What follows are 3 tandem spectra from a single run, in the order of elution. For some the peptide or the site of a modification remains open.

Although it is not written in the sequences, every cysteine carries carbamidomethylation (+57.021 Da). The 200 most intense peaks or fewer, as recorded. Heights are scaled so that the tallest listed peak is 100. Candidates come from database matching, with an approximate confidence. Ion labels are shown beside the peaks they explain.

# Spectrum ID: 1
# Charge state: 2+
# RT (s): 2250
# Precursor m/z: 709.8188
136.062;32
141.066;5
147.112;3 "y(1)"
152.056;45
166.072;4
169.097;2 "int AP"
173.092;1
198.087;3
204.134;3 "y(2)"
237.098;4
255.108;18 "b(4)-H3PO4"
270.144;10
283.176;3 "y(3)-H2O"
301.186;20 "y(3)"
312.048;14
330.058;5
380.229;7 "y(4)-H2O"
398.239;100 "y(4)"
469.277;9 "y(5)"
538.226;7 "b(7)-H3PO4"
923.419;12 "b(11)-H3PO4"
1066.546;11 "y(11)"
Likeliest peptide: GGGT(+79.97)PDANSLAPPGK
Reliability: 98%
PTMs: phosphorylation on T4; Formula: C56H92N17O24P; Error: -0.6 ppm; Backbone bonds with an ion: 6 of 14; Species: Homo sapiens; Measured neutral mass: 1417.623 Da; Residues whose order the peaks leave open: G1-T4, P5-L10

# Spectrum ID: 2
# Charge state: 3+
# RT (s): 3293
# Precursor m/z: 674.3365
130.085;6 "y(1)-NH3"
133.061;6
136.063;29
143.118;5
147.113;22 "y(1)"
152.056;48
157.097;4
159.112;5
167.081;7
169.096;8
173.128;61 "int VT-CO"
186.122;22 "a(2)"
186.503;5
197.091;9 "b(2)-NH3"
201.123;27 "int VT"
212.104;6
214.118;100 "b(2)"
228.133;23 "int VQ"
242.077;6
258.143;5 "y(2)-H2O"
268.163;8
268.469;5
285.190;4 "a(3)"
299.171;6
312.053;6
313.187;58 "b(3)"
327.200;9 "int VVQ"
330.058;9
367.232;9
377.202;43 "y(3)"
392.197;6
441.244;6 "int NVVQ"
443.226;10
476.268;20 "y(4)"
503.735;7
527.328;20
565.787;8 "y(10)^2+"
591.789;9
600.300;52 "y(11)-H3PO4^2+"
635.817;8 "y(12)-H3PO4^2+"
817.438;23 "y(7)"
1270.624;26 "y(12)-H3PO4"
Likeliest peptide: VNVVQLAS(+79.97)PSENNLVTEK
Reliability: 98%
PTMs: phosphorylation on S8; Formula: C83H142N23O33P; Error: -0.1 ppm; Backbone bonds with an ion: 7 of 17; Species: Homo sapiens; Measured neutral mass: 2019.988 Da; Residues whose order the peaks leave open: V1-N2, V4-S8, P9-E11, N12-L14, T16-E17

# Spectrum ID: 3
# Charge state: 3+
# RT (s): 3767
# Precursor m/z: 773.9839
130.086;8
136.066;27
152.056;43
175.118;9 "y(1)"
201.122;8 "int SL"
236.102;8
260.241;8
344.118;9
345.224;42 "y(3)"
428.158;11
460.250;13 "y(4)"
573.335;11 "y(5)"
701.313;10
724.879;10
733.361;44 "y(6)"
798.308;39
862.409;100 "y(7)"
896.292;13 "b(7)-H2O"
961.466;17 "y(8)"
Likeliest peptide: S(+79.97)HESLLS(+79.97)PCSTVECLDLGR
Reliability: 35%
Also possible: S(+79.97)HES(+79.97)LLSPCSTVECLDLGR [25%]; SHES(+79.97)LLS(+79.97)PCSTVECLDLGR [15%]; anything else [25%]
Measured neutral mass: 2318.930 Da

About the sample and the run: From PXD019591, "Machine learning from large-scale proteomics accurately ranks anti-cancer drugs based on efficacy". The analysed material came from Homo sapiens. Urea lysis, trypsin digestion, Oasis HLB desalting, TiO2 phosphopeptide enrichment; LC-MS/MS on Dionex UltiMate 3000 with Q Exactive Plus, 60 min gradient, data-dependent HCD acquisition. The sample: material: cancer cell line. Proteolysis was carried out with trypsin. The data come from Q Exactive Plus.